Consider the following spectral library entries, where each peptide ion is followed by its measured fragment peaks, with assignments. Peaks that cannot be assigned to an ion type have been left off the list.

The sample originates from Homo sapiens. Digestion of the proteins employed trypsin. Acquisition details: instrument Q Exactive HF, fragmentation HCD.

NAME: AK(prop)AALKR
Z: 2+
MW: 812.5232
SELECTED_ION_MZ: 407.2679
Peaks
[84.082,1.00] "imm K-17"
[86.097,0.42] "imm L/I"
[112.088,0.18] "imm R-17"
[158.092,0.10] "y1-17"
[175.120,0.82] "y1"
[228.169,0.06] "a2"
[239.138,0.11] "b2-17"
[256.166,0.36] "b2"
[303.212,0.13] "y2"
[327.205,0.16] "b3"
[371.752,0.29] "y6^2"
[416.295,0.07] "y3"
[487.333,0.24] "y4"
[541.344,0.04] "y5-17"
[558.374,0.88] "y5"
Confidence in the match: 90%